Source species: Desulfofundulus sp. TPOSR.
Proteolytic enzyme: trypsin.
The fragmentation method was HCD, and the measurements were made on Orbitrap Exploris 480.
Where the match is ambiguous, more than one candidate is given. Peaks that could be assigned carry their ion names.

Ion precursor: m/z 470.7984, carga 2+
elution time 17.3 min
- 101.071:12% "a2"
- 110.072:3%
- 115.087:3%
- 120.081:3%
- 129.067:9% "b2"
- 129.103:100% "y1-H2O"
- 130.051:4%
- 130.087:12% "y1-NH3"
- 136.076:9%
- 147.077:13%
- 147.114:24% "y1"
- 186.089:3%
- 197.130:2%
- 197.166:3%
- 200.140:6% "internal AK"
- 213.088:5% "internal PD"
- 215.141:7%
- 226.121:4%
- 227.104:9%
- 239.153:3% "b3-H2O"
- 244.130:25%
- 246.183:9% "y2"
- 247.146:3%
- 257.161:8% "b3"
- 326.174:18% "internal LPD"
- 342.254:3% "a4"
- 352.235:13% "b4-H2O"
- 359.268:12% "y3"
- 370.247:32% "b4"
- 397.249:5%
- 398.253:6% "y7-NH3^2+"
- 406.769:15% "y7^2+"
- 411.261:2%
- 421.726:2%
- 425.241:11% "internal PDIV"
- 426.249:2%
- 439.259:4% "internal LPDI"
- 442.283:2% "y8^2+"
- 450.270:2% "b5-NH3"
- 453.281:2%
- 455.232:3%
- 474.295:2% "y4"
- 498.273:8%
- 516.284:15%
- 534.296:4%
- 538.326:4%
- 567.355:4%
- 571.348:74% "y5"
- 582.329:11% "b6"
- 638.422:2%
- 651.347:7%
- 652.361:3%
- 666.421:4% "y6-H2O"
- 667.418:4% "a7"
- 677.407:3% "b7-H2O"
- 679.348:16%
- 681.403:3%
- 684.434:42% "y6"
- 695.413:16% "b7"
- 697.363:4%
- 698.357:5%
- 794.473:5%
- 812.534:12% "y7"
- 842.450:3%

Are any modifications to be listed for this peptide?
Negative.

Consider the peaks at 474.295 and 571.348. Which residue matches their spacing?
Delta = 97.053; match: proline (P) (residue mass 97.053).

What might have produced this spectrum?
{"GAKLPDIVK": "99%"}

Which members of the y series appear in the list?
y1, y2, y3, y4, y5, y6, y7 and y8.

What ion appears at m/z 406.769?
Assignment for m/z 406.769: y7^2+, i.e. the last 7 residues (KLPDIVK), charge 2+.

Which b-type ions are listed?
b2, b3, b4, b6 and b7.

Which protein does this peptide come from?
Uncharacterized protein YrrD, contains PRC-barrel domain (SAMN02745219_00764, A0A1M6CUK1, Desulfofundulus thermosubterraneus), residues 77 to 85.